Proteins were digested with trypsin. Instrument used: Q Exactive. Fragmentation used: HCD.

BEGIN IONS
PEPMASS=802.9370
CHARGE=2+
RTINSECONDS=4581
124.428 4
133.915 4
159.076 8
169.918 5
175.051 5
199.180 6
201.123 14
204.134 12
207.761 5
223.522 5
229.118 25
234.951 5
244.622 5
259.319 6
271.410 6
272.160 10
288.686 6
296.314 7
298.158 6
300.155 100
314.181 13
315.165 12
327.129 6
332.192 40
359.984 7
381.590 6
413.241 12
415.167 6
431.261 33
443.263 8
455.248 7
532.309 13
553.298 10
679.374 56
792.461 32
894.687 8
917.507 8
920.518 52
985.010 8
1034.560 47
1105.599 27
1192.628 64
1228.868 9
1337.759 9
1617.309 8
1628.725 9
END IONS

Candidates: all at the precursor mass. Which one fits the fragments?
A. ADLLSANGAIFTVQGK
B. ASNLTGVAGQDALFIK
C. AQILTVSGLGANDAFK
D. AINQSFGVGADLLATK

(A)
In terms of matched b and y ions, the counts are 13 for A, 1 for B, 0 for C and 0 for D.

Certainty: 0.99
Fragment annotation: 300.16 b3 | 1192.63 y12 | 679.37 y6 | 920.52 y9 | 1034.56 y10 | 332.19 y3 | 431.26 y4 | 792.46 y7 | 1105.60 y11 | 229.12 internal-DL | 201.12 internal-LS | 314.18 y3-H2O | 532.31 y5 | 204.13 y2 | 413.24 b4 | 315.17 y3-NH3 | 272.16 a3 | 553.30 y11²⁺ | 159.08 a2